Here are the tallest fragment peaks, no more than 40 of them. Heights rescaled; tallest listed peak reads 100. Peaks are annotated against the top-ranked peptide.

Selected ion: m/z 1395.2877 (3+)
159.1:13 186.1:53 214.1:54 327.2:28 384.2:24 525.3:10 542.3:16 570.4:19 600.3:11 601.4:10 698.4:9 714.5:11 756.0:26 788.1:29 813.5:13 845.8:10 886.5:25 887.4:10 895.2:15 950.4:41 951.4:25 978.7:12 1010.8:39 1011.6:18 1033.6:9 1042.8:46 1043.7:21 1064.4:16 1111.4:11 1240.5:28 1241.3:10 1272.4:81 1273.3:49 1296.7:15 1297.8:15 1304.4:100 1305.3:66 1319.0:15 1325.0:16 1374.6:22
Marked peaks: 950.4 (y9); 1064.4 (y10); 714.5 (y13^2); 788.1 (y14^2); 895.2 (y16^2); 1042.8 (y19^2); 1304.4 (y24^2); 214.1 (b2); 327.2 (b3); 384.2 (b4); 570.4 (b5); 698.4 (b6); 813.5 (b7); 1033.6 (y19-18^2); 1296.7 (b24-18^2); 186.1 (a2); 542.3 (a5); 1111.4 (y20^2 or b30^3); 159.1 (immonium W); 951.4 (y9+i)
Proposed peptide: NVLGWQDANSTEFDPTTSHPVVVDM(+15.99)PEHNPGQM(+15.99)GGTMR (0.60) / NVLGWQDANSTEFDPTTSHPVVVDM(+15.99)PEHNPGQMGGTM(+15.99)R (0.25)
The doubt is over which residue is modified.
Protein match: CTP synthase 1 (CTPS1, P17812)
Location: 412-449
Taxon: Homo sapiens
Neutral mass: 4182.841 Da

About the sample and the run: Organism(s): Homo sapiens. The study asks which proteins associate with the CTP synthetase CTPS1. GFP-tagged CTPS1 or GFP alone was stably expressed in CTPS1-knockout HEK293T cells and pulled down with anti-GFP beads for interactor identification by LC-MS/MS, with four independent samples per bait. Recorded for this sample: strain: HEK293T; material: cells; extract: GFP-Trap immunoprecipitate, on-bead tryptic digest. Digestion of the proteins employed trypsin. The instrument was Orbitrap Fusion, and the fragmentation method was HCD. Fragment m/z values are accurate only to about 0.5.